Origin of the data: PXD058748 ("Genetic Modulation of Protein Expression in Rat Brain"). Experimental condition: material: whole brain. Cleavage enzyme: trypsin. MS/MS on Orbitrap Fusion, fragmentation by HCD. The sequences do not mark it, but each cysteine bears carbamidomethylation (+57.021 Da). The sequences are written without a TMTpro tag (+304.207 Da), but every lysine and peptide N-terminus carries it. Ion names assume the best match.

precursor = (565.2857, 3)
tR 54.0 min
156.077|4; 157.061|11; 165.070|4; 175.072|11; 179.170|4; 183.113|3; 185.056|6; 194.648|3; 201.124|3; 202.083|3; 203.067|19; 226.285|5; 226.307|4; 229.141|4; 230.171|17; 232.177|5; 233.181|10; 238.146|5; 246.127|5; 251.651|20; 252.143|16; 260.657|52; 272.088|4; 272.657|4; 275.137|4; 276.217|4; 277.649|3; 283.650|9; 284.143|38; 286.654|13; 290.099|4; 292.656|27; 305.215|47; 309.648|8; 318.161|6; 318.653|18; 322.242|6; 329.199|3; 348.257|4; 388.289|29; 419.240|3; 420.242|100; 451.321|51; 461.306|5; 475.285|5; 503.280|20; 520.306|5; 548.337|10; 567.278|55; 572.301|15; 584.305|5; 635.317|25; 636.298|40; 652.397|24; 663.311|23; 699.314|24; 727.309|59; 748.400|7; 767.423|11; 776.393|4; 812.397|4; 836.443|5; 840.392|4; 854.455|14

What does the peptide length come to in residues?
Residues: 9.

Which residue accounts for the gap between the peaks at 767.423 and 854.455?
The spacing comes out at 87.032. That corresponds to serine (S), residue mass 87.032.

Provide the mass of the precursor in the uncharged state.
1692.835 Da [(m/z − 1.00728) × 3].

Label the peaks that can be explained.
{"451.321": "y1 +K", "652.397": "y3 +SN", "767.423": "y4 +D", "854.455": "y5 +S", "420.242": "b1 +D", "567.278": "b2 +M[Oxidation]", "727.309": "b3 +C", "840.392": "b4 +L", "548.337": "y2-NH3", "836.443": "y5-H2O", "503.280": "b2-CH4SO", "663.311": "b3-CH4SO", "776.393": "b4-CH4SO", "699.314": "a3", "812.397": "a4", "272.088": "internal SDS-H2O", "290.099": "internal SDS", "305.215": "tag ion"}

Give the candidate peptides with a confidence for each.
* DM[Oxidation]CLSDSNK | confident, 99%

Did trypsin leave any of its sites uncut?
Missed sites: 0.